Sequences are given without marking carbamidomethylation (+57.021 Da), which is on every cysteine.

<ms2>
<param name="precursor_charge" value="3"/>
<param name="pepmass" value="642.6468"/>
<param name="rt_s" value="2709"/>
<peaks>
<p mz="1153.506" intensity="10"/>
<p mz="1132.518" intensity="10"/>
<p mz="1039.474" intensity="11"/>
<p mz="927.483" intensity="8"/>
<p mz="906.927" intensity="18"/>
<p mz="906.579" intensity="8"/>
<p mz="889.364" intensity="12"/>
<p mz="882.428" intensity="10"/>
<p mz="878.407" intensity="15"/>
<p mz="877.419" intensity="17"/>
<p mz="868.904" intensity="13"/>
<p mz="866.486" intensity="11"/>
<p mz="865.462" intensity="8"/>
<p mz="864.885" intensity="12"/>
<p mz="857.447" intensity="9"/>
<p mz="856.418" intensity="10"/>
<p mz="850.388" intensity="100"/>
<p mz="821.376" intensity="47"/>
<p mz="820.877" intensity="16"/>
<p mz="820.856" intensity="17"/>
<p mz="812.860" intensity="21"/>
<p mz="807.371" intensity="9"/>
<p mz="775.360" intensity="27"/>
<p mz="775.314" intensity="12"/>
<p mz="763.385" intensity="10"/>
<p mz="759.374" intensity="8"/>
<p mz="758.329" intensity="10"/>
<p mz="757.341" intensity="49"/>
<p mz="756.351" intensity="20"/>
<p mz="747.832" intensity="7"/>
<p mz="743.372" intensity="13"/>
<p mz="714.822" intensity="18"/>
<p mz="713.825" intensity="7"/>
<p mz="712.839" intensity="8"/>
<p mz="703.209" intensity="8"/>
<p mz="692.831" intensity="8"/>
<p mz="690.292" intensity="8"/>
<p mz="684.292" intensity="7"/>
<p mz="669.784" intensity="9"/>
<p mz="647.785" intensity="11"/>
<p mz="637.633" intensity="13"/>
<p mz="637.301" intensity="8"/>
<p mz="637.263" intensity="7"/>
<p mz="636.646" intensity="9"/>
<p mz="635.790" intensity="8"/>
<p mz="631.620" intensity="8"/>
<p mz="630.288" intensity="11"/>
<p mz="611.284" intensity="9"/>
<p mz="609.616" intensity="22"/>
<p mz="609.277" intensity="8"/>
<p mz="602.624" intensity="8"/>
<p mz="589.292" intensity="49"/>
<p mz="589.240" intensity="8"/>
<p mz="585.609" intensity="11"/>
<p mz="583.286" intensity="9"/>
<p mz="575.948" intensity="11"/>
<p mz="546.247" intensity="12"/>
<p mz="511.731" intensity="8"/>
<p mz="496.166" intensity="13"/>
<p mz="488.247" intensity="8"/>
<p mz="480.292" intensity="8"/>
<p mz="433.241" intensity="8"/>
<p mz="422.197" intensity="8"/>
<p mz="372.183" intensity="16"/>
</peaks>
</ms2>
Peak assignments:
583.286: b11-H2O++
630.288: y4
636.646: p-H2O+++
713.825: y11++
743.372: y5
757.341: y12++
850.388: y14++
906.927: y15++
Peptide matches:
1. LISVSSEGHCIIYYER (confidence 0.90)
PTMs: only the fixed ones; Formula: C85H132N22O27S; Mass error: -8.7 ppm; Cleavages seen: 6 of 15; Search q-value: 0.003; Protein match: Neurobeachin (NBEA, Q8NFP9); Organism: Homo sapiens; Observed mass: 1924.919 Da

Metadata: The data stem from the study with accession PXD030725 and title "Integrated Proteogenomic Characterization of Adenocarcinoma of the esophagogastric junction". Origin (species): Homo sapiens. Experimental condition: material: esophagogastric junction tissue. Proteolytic enzyme: trypsin. Analysis was carried out on autoflex.